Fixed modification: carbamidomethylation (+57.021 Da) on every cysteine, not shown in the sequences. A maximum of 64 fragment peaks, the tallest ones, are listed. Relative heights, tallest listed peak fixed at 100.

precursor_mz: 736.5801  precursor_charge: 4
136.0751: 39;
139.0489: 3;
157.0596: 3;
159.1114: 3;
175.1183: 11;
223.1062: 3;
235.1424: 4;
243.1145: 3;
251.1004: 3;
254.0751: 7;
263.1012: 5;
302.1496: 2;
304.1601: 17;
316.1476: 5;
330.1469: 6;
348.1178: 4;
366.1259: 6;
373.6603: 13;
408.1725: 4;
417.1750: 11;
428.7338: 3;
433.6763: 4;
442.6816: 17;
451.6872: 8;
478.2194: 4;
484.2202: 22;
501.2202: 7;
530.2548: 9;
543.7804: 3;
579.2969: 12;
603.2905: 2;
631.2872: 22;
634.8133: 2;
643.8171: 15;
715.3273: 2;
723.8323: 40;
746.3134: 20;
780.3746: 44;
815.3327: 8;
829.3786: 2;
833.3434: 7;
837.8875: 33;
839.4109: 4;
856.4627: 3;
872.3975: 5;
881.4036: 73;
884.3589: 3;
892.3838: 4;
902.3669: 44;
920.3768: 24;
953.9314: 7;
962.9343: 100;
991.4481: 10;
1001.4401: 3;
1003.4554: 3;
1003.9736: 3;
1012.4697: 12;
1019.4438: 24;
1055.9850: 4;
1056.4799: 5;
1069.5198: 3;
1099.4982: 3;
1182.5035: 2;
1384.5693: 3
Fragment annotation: {"175.1183": "y1 +R", "304.1601": "y2 +E", "530.2548": "y4 +PE", "856.4627": "y7 +AVR", "428.7338": "y7 2+", "543.7804": "y9 2+ +TE", "579.2969": "y10 2+ +A", "643.8171": "y11 2+ +E", "723.8323": "y12 2+ +C", "780.3746": "y13 2+ +L", "837.8875": "y14 2+ +D", "881.4036": "y15 2+ +S", "962.9343": "y16 2+ +Y", "1012.4697": "y17 2+ +V", "1055.9850": "y18 2+ +S", "1099.4982": "y19 2+ +S", "330.1469": "b3 +M[+15.9949]LS[-18.0106]", "484.2202": "b5 +PG", "631.2872": "b6 +F", "746.3134": "b7 +D", "833.3434": "b8 +S", "920.3768": "b9 +S", "1019.4438": "b10 +V", "1182.5035": "b11 +Y", "1384.5693": "b13 +SD", "1069.5198": "y9-NH3", "634.8133": "y11-H2O 2+", "829.3786": "y14-NH3 2+", "872.3975": "y15-H2O 2+", "953.9314": "y16-H2O 2+", "1003.4554": "y17-H2O 2+", "243.1145": "b2-H2O", "815.3327": "b8-H2O", "902.3669": "b9-H2O", "1001.4401": "b10-H2O", "302.1496": "a3", "603.2905": "a6", "892.3838": "a9", "991.4481": "a10", "223.1062": "int YS-CO", "251.1004": "int YS", "263.1012": "int FD", "316.1476": "int SDL", "348.1178": "int YSD-H2O", "366.1259": "int YSD", "417.1750": "int PGFD", "136.0751": "immonium Y", "1056.4799": "y18 2+ isotope"}
Putative IDs: {"M[+15.9949]LS[-18.0106]PGFDSSVYSDLCEATEAVRPEER": "75%"}
Observed mass: 2942.291 Da

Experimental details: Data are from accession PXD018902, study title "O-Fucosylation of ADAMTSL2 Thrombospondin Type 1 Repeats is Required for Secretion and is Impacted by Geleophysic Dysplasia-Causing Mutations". Organism(s): Mus musculus. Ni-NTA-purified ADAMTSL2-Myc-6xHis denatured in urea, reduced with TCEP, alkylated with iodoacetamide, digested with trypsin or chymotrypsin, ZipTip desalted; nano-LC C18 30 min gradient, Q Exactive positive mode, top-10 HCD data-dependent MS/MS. The protease used was trypsin. The peptide ions were fragmented by HCD; the mass spectrometer was Q Exactive.